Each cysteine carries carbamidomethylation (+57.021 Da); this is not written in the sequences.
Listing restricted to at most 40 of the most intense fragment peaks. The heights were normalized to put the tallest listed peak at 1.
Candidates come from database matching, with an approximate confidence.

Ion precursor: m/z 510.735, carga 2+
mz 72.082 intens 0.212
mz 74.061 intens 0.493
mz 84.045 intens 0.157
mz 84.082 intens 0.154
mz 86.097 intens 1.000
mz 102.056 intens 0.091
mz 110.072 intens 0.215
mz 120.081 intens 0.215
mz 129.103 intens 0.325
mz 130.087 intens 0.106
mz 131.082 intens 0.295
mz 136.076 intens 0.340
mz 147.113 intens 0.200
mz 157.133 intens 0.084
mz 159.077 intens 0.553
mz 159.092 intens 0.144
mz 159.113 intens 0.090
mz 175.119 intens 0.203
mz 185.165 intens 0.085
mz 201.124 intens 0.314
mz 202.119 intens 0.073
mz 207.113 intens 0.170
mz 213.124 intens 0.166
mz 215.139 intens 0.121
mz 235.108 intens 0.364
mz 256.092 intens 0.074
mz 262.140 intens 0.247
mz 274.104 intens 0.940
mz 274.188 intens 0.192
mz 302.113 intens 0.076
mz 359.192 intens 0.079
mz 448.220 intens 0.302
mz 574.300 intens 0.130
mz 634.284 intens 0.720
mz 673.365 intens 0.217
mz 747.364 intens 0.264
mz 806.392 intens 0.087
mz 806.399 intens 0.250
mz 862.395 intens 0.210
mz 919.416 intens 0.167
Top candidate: TGDIGEWDK (99%)
Modified residues: none; Calculated monoisotopic mass: 1019.4560 Da; Share of listed intensity explained: 64%; Cleavages seen: 7 of 8; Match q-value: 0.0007; Organism: Sordaria macrospora; Precursor neutral mass: 1019.455 Da; Residues the ladder does not order: G5-E6
Annotation: 74.061 a1, 84.045 E-H2O immonium, 84.082 K-NH3 immonium, 86.097 L/I immonium, 102.056 E immonium, 129.103 y1-H2O, 130.087 y1-NH3, 131.082 a2, 147.113 y1, 159.077 b2, 159.092 W immonium, 256.092 b3-H2O, 262.140 y2, 274.104 b3, 302.113 int. WD, 448.220 y3, 634.284 y5, 747.364 y6, 862.395 y7, 919.416 y8

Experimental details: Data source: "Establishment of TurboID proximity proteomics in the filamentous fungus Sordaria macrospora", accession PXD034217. Species of origin: Sordaria macrospora. The study establishes TurboID-based proximity labeling (BioID) in the filamentous fungus Sordaria macrospora, using the STRIPAK complex interactor SCI1 as bait. Four biological replicates of a deletion strain complemented with SCI1-TurboID and four of a control strain expressing free TurboID were biotin-boosted, and biotinylated proteins were affinity-enriched and quantified label-free. Sample conditions: material: mycelium; medium: Sordaria Westergaard's medium with 50 nM biotin and 40 mg/L arginine; time: 4 days growth; treatment: biotin boost 10 µM, 30 min; extract: biotin affinity purification (Strep-Tactin). Digestion enzyme: trypsin. The mass spectrometer used for acquisition was Q Exactive HF. Where isotope peaks gave a fragment's charge, it was converted to its singly charged m/z.